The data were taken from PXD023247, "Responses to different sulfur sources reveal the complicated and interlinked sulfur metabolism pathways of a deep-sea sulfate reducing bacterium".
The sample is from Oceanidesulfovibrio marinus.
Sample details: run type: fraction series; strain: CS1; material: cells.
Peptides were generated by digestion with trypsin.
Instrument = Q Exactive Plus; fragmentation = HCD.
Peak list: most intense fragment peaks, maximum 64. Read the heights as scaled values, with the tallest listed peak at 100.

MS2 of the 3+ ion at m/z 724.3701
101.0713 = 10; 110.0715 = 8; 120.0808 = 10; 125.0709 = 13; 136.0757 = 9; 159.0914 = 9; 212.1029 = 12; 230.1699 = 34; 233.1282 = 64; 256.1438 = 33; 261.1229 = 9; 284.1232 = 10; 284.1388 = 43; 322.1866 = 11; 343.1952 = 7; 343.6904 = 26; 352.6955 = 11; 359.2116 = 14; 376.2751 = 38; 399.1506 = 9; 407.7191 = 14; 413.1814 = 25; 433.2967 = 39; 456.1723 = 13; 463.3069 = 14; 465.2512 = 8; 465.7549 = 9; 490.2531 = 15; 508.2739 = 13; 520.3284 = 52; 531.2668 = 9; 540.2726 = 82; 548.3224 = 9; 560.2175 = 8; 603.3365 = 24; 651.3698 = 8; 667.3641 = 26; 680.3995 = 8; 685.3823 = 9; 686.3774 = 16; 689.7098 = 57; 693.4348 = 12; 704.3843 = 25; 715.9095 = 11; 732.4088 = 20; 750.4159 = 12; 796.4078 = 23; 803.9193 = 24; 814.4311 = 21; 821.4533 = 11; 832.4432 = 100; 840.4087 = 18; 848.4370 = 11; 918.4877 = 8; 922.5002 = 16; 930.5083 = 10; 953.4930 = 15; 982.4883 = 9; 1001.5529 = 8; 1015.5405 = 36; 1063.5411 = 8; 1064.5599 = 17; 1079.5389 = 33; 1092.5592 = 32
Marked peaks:
m/z 376.28: y1
m/z 463.31: y2
m/z 520.33: y3
m/z 667.36: y4
m/z 796.41: y5
m/z 982.49: y6
m/z 1079.54: y7
m/z 540.27: y7++
m/z 359.21: b1
m/z 490.25: b2
m/z 603.34: b3
m/z 704.38: b4
m/z 832.44: b5
m/z 1092.56: b7
m/z 732.41: y5-CH4SO
m/z 918.49: y6-CH4SO
m/z 1015.54: y7-CH4SO
m/z 508.27: y7-CH4SO++
m/z 531.27: y7-H2O++
m/z 686.38: b4-H2O
m/z 814.43: b5-H2O
m/z 1064.56: a7
m/z 233.13: int(PY-CO)
m/z 256.14: int(PW-CO)
m/z 261.12: int(PY)
m/z 284.14: int(PW)
m/z 343.20: int(LTQ)
m/z 413.18: int(PWE)
m/z 560.22: int(PWEM[Oxidation])
m/z 101.07: imm(Q)
m/z 136.08: imm(Y)
m/z 159.09: imm(W)
m/z 230.17: cleaved tag
Proposed sequence: [TMT6plex]-EMLTQPYPWEM[Oxidation]GSK[TMT6plex]
How sure: very strong
Alternatives: none
Theoretical neutral mass: 2170.0844 Da
Precursor mass error: +1.9 ppm
Explained intensity: 67%
Backbone bonds with an ion: 12 of 13
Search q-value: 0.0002
Residues the ladder does not order: P6-Y7